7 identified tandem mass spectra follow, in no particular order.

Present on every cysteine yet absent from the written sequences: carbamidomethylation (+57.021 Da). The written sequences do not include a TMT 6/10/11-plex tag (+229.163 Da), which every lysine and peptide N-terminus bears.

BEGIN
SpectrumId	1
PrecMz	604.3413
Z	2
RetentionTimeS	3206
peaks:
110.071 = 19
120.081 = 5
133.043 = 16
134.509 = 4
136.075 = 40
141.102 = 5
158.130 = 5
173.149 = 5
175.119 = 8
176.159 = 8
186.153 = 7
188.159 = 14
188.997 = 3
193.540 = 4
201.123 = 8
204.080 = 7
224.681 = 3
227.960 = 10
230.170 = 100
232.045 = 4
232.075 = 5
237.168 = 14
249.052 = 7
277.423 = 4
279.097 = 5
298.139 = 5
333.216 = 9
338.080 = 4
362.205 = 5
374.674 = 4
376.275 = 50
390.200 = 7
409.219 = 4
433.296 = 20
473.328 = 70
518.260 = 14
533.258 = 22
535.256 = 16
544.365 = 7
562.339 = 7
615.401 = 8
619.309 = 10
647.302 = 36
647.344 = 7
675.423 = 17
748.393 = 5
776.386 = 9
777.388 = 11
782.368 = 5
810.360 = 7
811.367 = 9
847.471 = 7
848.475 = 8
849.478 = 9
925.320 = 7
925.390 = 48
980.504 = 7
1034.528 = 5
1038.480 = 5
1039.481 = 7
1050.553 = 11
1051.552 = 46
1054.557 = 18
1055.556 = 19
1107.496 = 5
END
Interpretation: MGDLEGK
Confidence in the match: high
Elemental formula: C46[13C]8H92N10[15N]2O16S
Error: -0.3 ppm
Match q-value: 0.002
Residues whose order the peaks leave open: G2-D3
Fragment matches: intact tag 230.170, a1 333.216, y1 376.275, y2 433.296, b3 533.258, y3 562.339, y4 675.423, y6 847.471

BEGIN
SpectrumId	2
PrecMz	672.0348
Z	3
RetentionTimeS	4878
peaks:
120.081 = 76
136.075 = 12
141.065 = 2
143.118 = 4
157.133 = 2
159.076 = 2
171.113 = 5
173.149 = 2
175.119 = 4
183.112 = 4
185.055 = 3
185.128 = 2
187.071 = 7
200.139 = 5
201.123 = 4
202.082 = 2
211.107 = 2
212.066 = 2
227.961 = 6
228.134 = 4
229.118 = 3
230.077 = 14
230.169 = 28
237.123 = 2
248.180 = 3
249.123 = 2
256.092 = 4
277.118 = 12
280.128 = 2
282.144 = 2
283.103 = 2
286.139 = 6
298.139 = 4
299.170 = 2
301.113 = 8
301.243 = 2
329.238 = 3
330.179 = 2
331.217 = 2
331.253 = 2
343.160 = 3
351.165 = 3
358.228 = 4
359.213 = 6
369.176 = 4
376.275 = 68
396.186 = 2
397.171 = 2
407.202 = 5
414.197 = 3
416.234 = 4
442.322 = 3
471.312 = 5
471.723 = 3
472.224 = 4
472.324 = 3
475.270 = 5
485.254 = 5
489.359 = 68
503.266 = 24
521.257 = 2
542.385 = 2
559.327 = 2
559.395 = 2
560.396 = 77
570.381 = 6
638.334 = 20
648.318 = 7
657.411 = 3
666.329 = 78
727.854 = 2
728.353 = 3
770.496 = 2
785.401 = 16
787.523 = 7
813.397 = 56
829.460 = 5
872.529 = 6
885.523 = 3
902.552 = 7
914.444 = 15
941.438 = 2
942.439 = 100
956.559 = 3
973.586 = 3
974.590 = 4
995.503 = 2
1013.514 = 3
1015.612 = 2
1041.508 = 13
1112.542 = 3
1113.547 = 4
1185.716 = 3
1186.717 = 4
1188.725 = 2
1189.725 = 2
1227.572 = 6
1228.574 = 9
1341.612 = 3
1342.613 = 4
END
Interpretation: EGSYFEVADNLALK
Confidence in the match: very high
Elemental formula: C86[13C]8H146N18[15N]2O28
Error: +0.1 ppm
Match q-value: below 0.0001
Residues whose order the peaks leave open: none
Fragment matches: imm. F 120.081, imm. Y 136.075, int. VA-28 143.118, int. LA-28 157.133, int. AD-28 159.076, int. VA 171.113, int. LA 185.128, int. AD 187.071, int. NL-28 200.139, int. EV-28 201.123, int. DN-28 202.082, int. EV-18 211.107, int. NL 228.134, int. EV 229.118, int. DN 230.077, intact tag 230.169, int. FE-28 249.123, int. FE 277.118, int. VAD 286.139, int. NLA 299.170, int. ADN 301.113, a1 331.217, int. DNL 343.160, b1 359.213, y1 376.275, int. ADNL 414.197, b2 416.234, a3 475.270, b3-18 485.254, y2 489.359, b3 503.266, y3-18 542.385, y3 560.396, a4 638.334, b4-18 648.318, b4 666.329, y5-17 770.496, a5 785.401, y5 787.523, b5 813.397, y6-17 885.523, y6 902.552, a6 914.444, b6 942.439, y7-17 956.559, y7 973.586, y7 M+1 974.590, a7 1013.514, b7 1041.508, b8 1112.542, b8 M+1 1113.547, b9 1227.572, b10 1341.612, b10 M+1 1342.613

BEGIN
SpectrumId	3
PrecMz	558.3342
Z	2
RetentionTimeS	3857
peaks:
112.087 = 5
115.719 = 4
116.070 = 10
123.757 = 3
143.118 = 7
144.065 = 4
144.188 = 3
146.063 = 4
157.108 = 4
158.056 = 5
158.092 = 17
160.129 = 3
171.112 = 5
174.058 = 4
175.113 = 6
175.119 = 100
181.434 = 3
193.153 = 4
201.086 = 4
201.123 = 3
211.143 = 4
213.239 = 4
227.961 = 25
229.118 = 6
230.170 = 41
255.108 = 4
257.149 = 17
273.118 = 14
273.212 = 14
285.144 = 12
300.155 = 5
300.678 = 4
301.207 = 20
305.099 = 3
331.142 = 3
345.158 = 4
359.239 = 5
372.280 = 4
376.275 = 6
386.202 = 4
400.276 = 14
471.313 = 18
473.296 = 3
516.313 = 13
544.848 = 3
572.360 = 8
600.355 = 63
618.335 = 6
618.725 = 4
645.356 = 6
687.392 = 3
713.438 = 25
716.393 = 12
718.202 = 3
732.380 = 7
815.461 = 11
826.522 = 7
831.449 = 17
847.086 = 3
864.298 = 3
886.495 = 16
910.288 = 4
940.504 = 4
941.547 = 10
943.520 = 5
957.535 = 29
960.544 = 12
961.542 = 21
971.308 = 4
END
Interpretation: AVAELLDR
Confidence in the match: very high
Elemental formula: C46[13C]4H87N12[15N]O15
Error: -1.0 ppm
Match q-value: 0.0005
Residues whose order the peaks leave open: none
Fragment matches: imm. R-17 112.087, int. VA-28 143.118, y1-18 157.108, y1-17 158.092, int. VA 171.112, y1 175.119, int. AE 201.086, int. LD-28 201.123, int. LD 229.118, intact tag 230.170, y2-17 273.118, a1 273.212, int. VAE 300.155, b1 301.207, a2 372.280, y3-17 386.202, b2 400.276, b3 471.313, y4 516.313, a4 572.360, b4 600.355, y5 645.356, b5 713.438, y6 716.393, y7 815.461, b6 826.522, b7 941.547

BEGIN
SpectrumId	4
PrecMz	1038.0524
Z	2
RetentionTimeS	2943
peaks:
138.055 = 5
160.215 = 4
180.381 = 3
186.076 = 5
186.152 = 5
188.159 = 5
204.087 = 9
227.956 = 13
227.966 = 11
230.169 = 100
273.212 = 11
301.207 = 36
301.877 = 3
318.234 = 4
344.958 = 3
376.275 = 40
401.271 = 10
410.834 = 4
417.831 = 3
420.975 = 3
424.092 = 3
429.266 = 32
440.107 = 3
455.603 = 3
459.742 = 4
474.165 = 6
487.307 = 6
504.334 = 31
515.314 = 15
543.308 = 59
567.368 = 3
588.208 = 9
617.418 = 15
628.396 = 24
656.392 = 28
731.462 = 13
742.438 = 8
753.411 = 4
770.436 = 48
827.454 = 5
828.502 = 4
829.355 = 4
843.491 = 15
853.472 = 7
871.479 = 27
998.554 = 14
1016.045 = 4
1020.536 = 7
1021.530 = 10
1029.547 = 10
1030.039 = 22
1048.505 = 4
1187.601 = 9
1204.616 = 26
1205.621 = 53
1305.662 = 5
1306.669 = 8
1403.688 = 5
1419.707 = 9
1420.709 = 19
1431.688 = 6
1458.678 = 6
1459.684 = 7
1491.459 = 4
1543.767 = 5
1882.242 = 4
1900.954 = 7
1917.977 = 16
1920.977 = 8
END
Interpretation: AQNINTPSCENLQK
Confidence in the match: very high
Elemental formula: C81[13C]8H149N23[15N]2O29S
Error: +0.9 ppm
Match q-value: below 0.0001
Residues whose order the peaks leave open: P7-S8, C9-E10
Fragment matches: intact tag 230.169, a1 273.212, b1 301.207, y1 376.275, a2 401.271, b2 429.266, int. PSCE 474.165, y2-17 487.307, y2 504.334, a3 515.314, b3 543.308, int. PSCEN 588.208, y3 617.418, a4 628.396, b4 656.392, y4 731.462, a5 742.438, b5-17 753.411, b5 770.436, a6 843.491, b6-18 853.472, b6 871.479, y6 1020.536, y8-17 1187.601, y8 1204.616, y9 1305.662, y9 M+1 1306.669, y10 1419.707, b11 1458.678, b11 M+1 1459.684

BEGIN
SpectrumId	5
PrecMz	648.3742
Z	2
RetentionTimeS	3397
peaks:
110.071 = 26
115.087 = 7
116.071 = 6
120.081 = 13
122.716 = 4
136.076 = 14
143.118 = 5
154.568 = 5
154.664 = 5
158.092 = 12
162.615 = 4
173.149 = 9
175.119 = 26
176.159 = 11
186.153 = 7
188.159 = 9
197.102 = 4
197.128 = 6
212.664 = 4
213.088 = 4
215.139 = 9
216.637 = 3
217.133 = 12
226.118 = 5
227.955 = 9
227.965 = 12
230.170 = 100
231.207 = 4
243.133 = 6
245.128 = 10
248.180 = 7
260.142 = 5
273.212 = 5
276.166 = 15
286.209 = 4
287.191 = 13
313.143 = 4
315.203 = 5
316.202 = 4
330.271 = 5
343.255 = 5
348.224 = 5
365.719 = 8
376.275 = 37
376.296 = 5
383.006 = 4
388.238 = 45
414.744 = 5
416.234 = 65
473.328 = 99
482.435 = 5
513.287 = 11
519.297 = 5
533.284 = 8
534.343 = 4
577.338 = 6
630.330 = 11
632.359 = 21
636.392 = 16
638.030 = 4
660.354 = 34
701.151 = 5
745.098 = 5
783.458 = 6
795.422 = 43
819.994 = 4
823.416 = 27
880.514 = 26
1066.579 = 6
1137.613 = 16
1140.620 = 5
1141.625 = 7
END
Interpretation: GEPFYPK
Confidence in the match: very high
Elemental formula: C57[13C]8H96N10[15N]2O15
Error: +0.9 ppm
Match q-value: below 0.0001
Residues whose order the peaks leave open: none
Fragment matches: imm. F 120.081, imm. Y 136.076, int. PF-28 217.133, intact tag 230.170, int. PF 245.128, b1 287.191, y1 376.275, a2 388.238, b2 416.234, y2 473.328, b3 513.287, a4 632.359, y3 636.392, b4 660.354, y4 783.458, a5 795.422, b5 823.416, y5 880.514

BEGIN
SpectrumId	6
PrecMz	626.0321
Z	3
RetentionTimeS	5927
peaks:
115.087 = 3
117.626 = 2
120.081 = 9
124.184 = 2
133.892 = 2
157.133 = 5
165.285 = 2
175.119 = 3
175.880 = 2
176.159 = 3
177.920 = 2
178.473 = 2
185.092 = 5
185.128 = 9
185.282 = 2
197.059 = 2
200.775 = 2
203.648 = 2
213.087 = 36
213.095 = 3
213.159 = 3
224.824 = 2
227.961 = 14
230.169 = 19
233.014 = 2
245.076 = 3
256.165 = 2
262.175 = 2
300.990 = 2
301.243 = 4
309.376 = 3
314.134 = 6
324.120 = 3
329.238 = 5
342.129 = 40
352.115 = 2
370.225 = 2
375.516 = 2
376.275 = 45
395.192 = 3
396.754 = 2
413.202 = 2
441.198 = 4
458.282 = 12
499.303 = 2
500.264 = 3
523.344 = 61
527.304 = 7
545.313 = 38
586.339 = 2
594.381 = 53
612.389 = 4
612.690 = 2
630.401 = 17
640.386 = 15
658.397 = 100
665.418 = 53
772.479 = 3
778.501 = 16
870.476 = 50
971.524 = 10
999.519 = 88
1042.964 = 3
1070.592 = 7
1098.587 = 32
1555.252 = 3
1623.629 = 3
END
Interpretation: VESLPDEVIAAFK
Confidence in the match: very high
Elemental formula: C81[13C]8H144N16[15N]2O25
Error: -0.8 ppm
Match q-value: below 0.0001
Residues whose order the peaks leave open: P5-D6
Fragment matches: imm. F 120.081, int. IA-28 157.133, int. PD-28 185.092, int. IA 185.128, int. PD 213.087, int. VI 213.159, intact tag 230.169, int. DE 245.076, int. IAA 256.165, y2^2 262.175, a1 301.243, int. PDE-18 324.120, b1 329.238, int. PDE 342.129, y1 376.275, int. SLPD 413.202, int. PDEV 441.198, b2 458.282, y2 523.344, b3-18 527.304, b3 545.313, y3 594.381, a4 630.401, b4-18 640.386, b4 658.397, y4 665.418, y5 778.501, b6 870.476, a7 971.524, b7 999.519, a8 1070.592, b8 1098.587

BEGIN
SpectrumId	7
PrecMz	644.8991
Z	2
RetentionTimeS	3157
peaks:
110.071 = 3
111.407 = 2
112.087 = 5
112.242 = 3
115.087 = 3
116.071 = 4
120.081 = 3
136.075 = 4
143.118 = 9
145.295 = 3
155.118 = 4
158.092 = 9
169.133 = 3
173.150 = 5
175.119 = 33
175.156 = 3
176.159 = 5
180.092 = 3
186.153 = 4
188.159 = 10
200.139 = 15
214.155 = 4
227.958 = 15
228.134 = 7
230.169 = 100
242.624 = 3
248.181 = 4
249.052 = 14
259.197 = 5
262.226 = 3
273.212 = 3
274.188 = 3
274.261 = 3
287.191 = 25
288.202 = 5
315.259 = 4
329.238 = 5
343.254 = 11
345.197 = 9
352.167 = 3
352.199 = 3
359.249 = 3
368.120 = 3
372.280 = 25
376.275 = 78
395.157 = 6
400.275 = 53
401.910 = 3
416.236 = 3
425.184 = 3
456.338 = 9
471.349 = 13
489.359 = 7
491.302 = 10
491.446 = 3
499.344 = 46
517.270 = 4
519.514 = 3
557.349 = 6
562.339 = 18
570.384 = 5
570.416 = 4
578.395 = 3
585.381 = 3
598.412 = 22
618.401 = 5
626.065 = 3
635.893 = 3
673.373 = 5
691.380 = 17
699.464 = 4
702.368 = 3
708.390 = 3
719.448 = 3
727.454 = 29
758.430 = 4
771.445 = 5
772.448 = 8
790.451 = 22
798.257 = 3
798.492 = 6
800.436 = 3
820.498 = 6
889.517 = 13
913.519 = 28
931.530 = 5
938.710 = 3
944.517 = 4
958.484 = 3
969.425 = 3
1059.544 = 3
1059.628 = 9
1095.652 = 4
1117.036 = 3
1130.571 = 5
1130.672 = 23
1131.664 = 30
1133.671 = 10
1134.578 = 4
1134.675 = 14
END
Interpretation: GLVVEADK
Confidence in the match: very high
Elemental formula: C52[13C]8H103N11[15N]2O17
Error: +2.5 ppm
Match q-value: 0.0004
Residues whose order the peaks leave open: none
Fragment matches: intact tag 230.169, a1 259.197, b1 287.191, y1-17 359.249, a2 372.280, y1 376.275, b2 400.275, a3 471.349, y2 491.302, b3 499.344, y3 562.339, a4 570.416, b4 598.412, p-18^2 635.893, y4-18 673.373, y4 691.380, a5 699.464, b5 727.454, y5 790.451, b6 798.492, y6 889.517, b7 913.519

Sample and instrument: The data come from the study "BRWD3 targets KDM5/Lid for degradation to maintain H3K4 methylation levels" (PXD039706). Sampled organism(s): Drosophila melanogaster. Sample details: material: embryos; time: 18-24 h after egg laying; extract: anti-HA immunoprecipitation; mixed conditions: BRWD3-HA IP and Oregon-R control IP, 3 replicates each. Digest: trypsin. Fragment spectra were generated by HCD and measured on Orbitrap Fusion.